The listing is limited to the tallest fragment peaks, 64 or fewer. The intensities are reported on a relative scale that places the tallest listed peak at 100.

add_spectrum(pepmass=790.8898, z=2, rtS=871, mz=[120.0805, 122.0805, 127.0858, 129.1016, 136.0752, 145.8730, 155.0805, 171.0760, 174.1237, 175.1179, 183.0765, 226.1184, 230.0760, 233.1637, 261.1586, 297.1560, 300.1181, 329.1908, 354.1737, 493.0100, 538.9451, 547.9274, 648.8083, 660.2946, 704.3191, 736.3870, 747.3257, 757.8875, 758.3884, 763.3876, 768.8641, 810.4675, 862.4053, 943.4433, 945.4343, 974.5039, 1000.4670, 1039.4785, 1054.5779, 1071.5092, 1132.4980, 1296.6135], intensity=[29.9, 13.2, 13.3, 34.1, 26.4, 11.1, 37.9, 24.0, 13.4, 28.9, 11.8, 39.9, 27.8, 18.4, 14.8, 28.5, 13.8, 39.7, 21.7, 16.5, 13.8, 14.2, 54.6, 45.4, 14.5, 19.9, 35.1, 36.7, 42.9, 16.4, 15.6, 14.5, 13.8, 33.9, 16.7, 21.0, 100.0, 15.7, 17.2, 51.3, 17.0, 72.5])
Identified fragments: 127.0858 -> internal PG-CO; 129.1016 -> a2; 155.0805 -> internal PG; 175.1179 -> y1; 226.1184 -> internal QP; 297.1560 -> internal PGAA; 329.1908 -> y3; 354.1737 -> internal QPGA; 648.8083 -> y14^2; 660.2946 -> y6; 704.3191 -> y15-NH3^2; 747.3257 -> y7; 943.4433 -> y9; 1000.4670 -> y10; 1071.5092 -> y11; 1296.6135 -> y14
Match: VGQPGAAGPVSPMCPGR
Match probability: 0.99
Alternatives: none in contention
Theoretical neutral mass: 1579.7599 Da; Error: +3.2 ppm; Share of listed intensity explained: 57%; Bonds covered: 8 of 16; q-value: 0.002; From protein: Alpha-2-HS-glycoprotein (Ahsg, P29699); Protein positions: 323-339; Protein's organism: Mus musculus; Neutral mass: 1579.765 Da

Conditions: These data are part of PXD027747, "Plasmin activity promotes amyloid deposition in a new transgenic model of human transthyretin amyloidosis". The sample under study is from Mus musculus. The protease used was trypsin. Instrument and fragmentation method: Q Exactive, HCD.